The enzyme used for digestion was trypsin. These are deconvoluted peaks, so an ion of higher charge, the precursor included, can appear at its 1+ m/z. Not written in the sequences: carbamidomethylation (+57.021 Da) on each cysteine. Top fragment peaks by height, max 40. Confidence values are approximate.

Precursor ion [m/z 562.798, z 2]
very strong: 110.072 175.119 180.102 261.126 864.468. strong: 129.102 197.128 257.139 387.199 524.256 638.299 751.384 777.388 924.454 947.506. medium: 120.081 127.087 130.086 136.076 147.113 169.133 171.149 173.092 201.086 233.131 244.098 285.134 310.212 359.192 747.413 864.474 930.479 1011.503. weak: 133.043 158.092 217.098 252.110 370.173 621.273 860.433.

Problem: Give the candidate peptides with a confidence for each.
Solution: IM[+15.9949]LLNHPDR
Estimated confidence: 99%
Runners-up: none

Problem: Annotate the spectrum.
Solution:
y1: 175.119
y3: 387.199
y4: 524.256
y5: 638.299
y6: 751.384
y7: 864.468
y8: 1011.503
b2: 261.126
y1-NH3: 158.092
y3-NH3: 370.173
y5-NH3: 621.273
y8-CH4SO: 947.506
b2-CH4SO: 197.128
b3-CH4SO: 310.212
a2: 233.131
int. NH: 252.110
H immonium: 110.072

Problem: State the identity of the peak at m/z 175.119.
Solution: m/z 175.119: y1, the last residue (R), charge 1+.

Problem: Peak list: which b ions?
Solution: b2.

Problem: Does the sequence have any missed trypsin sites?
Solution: None.

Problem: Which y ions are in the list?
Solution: y1, y3, y4, y5, y6, y7 and y8.